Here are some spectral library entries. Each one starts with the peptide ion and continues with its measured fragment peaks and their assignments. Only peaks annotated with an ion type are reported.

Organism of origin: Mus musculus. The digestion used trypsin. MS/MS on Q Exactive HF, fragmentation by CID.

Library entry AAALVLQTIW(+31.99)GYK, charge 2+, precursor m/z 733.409
(214.12 : 78) = b3
(284.20 : 57) = internal ALV
(326.24 : 31) = internal LVL
(355.24 : 139) = internal AALV
(367.20 : 128) = y3
(398.28 : 247) = a5
(426.27 : 324) = b5
(511.36 : 78) = a6
(539.36 : 134) = b6
(568.25 : 100) = y4-17
(570.31 : 45) = y9^2+
(585.27 : 324) = y4
(667.42 : 50) = b7
(698.35 : 217) = y5
(768.46 : 76) = b8
(799.40 : 544) = y6
(909.44 : 283) = y7-18
(927.46 : 859) = y7
(1022.53 : 55) = y8-18
(1023.52 : 87) = y8-17
(1040.54 : 999) = y8
(1122.60 : 48) = y9-17
(1139.61 : 559) = y9
(1252.70 : 75) = y10
(1323.75 : 35) = y11
Probability: 90%

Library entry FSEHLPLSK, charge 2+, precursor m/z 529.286
(412.23 : 91) = y7^2+
(426.26 : 115) = y4-18
(444.28 : 740) = y4
(473.22 : 245) = a4
(501.22 : 181) = b4
(520.78 : 156) = precursor-17^2+
(557.37 : 384) = y5
(614.29 : 363) = b5
(694.43 : 222) = y6
(711.34 : 210) = b6
(823.47 : 158) = y7
(824.43 : 236) = b7
(910.50 : 376) = y8
(1057.56 : 999) = precursor
Probability: 99%